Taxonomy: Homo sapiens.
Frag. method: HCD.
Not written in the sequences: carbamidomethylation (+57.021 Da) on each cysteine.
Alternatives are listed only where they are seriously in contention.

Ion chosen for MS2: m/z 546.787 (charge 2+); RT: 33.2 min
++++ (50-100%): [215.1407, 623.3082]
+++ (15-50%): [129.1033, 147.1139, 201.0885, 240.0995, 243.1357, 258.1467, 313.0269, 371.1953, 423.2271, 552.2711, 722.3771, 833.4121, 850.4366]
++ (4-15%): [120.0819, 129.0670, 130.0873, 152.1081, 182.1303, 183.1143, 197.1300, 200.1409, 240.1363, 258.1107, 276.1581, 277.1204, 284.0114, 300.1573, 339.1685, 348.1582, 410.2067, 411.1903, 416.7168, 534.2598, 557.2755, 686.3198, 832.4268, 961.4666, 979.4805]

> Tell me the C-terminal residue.
Lysine, i.e. K.

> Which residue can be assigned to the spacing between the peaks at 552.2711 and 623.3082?
The gap comes to 71.0371. The residue that fits is alanine (A), residue mass 71.0371.

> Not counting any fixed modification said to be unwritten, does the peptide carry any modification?
The answer is no.

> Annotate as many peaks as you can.
147.11 = y1, 276.16 = y2, 423.23 = y3, 552.27 = y4, 623.31 = y5, 722.38 = y6, 850.44 = y7, 979.48 = y8, 243.14 = b2, 371.20 = b3, 129.10 = y1-H2O, 130.09 = y1-NH3, 258.15 = y2-H2O, 534.26 = y4-H2O, 832.43 = y7-H2O, 833.41 = y7-NH3, 416.72 = y7-H2O(2+), 961.47 = y8-H2O, 215.14 = a2, 201.09 = int. AE, 240.10 = int. EQ-H2O, 258.11 = int. EQ, 277.12 = int. EF, 300.16 = int. VAE, 348.16 = int. AEF, 120.08 = imm F

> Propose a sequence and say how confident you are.
LEQVAEFEK
Assignment confidence: very strong, 99%
Other possibilities: none

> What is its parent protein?
Leucine zipper transcription factor-like protein 1 (LZTFL1, Q9NQ48), residues 111 to 119.